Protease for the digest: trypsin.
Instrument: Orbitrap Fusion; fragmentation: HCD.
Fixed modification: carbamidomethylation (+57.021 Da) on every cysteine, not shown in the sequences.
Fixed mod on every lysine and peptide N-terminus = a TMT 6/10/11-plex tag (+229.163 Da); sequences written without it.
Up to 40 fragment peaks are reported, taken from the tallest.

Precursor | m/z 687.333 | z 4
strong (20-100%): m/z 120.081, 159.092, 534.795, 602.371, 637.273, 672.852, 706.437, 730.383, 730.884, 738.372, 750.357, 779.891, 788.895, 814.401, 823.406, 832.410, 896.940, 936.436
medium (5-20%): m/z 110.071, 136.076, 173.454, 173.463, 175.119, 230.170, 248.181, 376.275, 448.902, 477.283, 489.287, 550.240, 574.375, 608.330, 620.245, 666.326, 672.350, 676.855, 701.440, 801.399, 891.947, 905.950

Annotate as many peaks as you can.
110.07 = imm. H, 120.08 = imm. F, 159.09 = imm. W, 175.12 = y1, 230.17 = cleaved tag, 448.90 = b7^3+, 477.28 = b4^2+, 534.80 = b5^2+, 550.24 = y4, 608.33 = b6^2+, 620.25 = y5-17, 637.27 = y5, 666.33 = b12^3+, 672.85 = b7^2+, 738.37 = b8^2+, 750.36 = y6, 779.89 = b9-18^2+, 788.90 = b9^2+, 823.41 = b10-18^2+, 832.41 = b10^2+, 896.94 = b11-18^2+, 905.95 = b11^2+, 936.44 = y7

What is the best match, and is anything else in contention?
KHNDDFEMTSFWLSNTCR
Probability: 0.99

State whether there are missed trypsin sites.
1, after K1.

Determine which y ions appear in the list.
y1, y4, y5, y6 and y7.